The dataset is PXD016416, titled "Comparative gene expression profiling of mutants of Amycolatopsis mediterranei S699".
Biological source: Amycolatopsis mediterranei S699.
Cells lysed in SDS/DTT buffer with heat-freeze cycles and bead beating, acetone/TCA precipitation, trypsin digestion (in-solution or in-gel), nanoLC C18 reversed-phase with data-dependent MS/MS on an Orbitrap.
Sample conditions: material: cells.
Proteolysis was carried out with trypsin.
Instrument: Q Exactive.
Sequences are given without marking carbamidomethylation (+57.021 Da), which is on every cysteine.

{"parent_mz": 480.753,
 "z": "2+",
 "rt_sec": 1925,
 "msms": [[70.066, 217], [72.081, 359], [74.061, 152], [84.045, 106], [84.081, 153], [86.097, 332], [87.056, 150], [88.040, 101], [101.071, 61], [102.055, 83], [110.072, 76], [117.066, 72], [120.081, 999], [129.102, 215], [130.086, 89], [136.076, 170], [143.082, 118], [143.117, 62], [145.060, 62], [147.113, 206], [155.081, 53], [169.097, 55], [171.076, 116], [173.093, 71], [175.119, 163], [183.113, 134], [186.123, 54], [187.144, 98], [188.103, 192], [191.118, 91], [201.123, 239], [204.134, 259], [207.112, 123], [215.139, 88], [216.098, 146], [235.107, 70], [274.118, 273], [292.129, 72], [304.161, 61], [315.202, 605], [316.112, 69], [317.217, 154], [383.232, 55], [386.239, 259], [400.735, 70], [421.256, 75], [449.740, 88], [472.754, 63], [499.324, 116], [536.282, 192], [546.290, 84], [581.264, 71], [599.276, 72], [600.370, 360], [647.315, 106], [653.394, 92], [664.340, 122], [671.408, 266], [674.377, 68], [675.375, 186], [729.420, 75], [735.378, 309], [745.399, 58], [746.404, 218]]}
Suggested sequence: NTADEILGK (almost certain, 99%)
Chemical formula: C40H69N11O16 | Matched intensity: 25% | Bonds covered: 5 of 8 | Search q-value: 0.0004 | Taxon: Amycolatopsis mediterranei | Residues the ladder does not order: N1-T2, D4-I6
Marked peaks: Imm-T 74.06, Imm-E-H2O 84.05, Imm-K-NH3 84.08, Imm-L/I 86.10, a1 87.06, Imm-D 88.04, Imm-E 102.06, y1-H2O 129.10, y1-NH3 130.09, y1 147.11, y2-H2O 186.12, a2 188.10, y2 204.13, b2 216.10, y3 317.22, y6 674.38